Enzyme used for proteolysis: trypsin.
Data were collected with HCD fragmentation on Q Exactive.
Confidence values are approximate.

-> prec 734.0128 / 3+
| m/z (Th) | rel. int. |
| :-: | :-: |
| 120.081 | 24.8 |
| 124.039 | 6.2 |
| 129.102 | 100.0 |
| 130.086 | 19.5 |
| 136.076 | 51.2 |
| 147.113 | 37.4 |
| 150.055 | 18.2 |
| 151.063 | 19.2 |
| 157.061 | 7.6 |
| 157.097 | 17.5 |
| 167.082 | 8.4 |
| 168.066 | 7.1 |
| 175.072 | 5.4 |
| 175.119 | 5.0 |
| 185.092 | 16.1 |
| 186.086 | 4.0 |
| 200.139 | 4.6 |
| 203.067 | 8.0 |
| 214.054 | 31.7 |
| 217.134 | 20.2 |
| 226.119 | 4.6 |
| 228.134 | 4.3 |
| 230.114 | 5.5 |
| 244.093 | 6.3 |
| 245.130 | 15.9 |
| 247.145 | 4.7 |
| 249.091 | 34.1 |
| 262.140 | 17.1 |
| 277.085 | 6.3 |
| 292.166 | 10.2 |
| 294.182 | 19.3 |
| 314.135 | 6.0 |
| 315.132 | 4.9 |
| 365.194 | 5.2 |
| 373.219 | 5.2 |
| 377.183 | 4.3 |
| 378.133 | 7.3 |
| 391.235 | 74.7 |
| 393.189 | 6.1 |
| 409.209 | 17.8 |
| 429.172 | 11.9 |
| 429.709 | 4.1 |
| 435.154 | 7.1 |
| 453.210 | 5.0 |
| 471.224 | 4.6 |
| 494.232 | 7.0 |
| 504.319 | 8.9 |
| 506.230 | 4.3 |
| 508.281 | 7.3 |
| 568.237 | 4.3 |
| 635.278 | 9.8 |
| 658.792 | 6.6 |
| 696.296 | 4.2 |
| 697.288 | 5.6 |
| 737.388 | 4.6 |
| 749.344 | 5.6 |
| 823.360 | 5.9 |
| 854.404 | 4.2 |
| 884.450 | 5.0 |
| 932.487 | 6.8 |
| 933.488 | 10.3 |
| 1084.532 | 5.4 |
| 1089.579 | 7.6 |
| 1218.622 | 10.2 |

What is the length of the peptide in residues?
Residues: 19.

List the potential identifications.
SDYKPSAHTEAEFTQVFDK
Match probability: 99%

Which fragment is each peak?
120.081 immonium F | 129.102 y1-H2O | 130.086 y1-NH3 | 136.076 immonium Y | 147.113 y1 | 175.072 a2 | 203.067 b2 | 262.140 y2 | 377.183 FTQ internal | 393.189 PSAH internal | 409.209 y3 | 508.281 y4 | 658.792 b12++ | 737.388 y6 | 749.344 b7 | 884.450 y7 | 1084.532 y9

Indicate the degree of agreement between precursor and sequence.
+2.1 ppm, based on a calculated m/z of 734.0113.